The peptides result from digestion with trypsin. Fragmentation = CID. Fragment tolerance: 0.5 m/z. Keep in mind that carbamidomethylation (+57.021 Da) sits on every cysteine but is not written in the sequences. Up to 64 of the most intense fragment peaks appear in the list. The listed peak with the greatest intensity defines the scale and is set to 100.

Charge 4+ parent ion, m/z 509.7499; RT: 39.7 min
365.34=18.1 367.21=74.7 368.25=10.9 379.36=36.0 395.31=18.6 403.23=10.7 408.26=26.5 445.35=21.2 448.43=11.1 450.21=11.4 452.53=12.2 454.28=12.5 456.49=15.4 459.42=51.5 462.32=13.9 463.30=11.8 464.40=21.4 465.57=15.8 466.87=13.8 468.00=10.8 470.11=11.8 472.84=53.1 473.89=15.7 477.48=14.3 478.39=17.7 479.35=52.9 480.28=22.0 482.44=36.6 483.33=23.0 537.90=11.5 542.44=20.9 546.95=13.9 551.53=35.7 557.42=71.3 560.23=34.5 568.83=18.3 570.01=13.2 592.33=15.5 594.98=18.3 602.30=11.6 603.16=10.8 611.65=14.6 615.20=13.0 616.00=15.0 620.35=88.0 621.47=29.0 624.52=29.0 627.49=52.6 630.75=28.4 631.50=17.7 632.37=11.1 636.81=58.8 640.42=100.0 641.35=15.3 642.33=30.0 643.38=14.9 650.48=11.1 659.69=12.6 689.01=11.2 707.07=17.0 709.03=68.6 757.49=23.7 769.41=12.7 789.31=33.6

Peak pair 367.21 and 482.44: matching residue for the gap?
Gap of 115.23 observed, consistent with residue mass 115.03 for aspartate (D).

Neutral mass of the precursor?
A neutral mass of 2034.970 Da follows from (m/z − 1.00728) × 4.

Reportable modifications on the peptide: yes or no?
Nope.

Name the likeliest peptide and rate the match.
RPPGVLHCTTKFCDYGK, probability 99%

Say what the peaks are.
- 367.21: y3
- 368.25: y3 M+1
- 379.36: b7²⁺
- 408.26: b4
- 459.42: b8²⁺
- 482.44: y4
- 557.42: b14³⁺
- 560.23: y9²⁺ or b10²⁺
- 620.35: b6
- 621.47: b6 M+1
- 624.52: b11²⁺
- 627.49: y16³⁺
- 640.42: y10²⁺
- 642.33: y5
- 643.38: y5 M+1
- 709.03: y11²⁺
- 757.49: b7
- 789.31: y6

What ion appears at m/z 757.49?
It is b7 at m/z 757.49: the first 7 residues (RPPGVLH), charge 1+.

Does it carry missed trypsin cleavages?
No cut occurred after K11, so the count is 1.